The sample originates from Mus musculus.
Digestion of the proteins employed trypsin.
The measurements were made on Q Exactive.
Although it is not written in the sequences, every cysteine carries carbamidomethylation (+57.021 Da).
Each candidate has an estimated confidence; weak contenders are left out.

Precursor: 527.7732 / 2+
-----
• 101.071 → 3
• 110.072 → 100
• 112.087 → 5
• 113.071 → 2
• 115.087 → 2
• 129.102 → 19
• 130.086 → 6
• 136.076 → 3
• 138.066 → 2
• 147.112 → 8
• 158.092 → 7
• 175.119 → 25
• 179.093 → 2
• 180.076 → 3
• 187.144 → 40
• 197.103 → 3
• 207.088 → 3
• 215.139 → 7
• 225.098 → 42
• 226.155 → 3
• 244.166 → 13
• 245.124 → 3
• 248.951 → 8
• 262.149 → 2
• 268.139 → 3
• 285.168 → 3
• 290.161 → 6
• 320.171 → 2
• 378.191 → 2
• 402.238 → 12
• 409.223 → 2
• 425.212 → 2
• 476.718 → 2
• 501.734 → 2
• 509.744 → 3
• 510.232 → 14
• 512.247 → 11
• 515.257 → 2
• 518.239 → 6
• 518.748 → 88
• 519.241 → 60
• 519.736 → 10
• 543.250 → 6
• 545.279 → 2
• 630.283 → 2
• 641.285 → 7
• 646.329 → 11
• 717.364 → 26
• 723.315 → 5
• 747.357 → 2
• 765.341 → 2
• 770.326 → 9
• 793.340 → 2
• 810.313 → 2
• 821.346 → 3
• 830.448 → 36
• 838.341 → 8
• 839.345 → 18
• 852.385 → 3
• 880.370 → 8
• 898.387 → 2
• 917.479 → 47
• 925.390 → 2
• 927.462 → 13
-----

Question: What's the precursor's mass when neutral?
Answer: From (m/z − 1.00728) × 2 we get 1053.532 Da.

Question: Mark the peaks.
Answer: 110.072 = H immonium, 917.479 = y8, 225.098 = b2, 830.448 = y7, 717.364 = y6, 175.119 = y1, 646.329 = y5, 158.092 = y1-NH3, 112.087 = R-NH3 immonium, 197.103 = a2, 101.071 = Q immonium, 285.168 = y2-H2O, 207.088 = b2-H2O, 320.171 = b3-H2O, 409.223 = b4, 545.279 = y4

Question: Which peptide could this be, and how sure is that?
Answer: HSLATQNQR
Estimated probability: 0.99

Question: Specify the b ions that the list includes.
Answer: b2 and b4.

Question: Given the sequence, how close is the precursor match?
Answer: That is an error of +0.3 ppm, since the calculated m/z is 527.7731.

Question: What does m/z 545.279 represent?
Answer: m/z: 545.279 | Ion: y4 | Description: the last 4 residues (QNQR), charge 1+